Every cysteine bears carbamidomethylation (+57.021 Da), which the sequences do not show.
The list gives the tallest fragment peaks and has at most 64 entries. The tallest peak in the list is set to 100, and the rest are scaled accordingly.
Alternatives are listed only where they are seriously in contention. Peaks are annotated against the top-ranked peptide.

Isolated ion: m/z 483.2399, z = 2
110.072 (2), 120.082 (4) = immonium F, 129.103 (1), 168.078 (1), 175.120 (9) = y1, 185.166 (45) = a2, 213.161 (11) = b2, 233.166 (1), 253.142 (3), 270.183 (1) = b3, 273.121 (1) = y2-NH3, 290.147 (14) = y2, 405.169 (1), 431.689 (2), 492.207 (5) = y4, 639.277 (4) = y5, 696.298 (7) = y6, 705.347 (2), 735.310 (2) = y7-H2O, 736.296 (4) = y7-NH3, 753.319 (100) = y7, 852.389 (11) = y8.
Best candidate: LVGGFSDDR (very high)
Modifications: none; Calculated monoisotopic mass: 964.4614 Da; Error: +4.0 ppm; Matched intensity: 94%; Cleavages seen: 7 of 8; Measured neutral mass: 964.465 Da; Order not fixed by the main ion series: S6-D7

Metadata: Organism(s): Homo sapiens. Precursors were fragmented using HCD.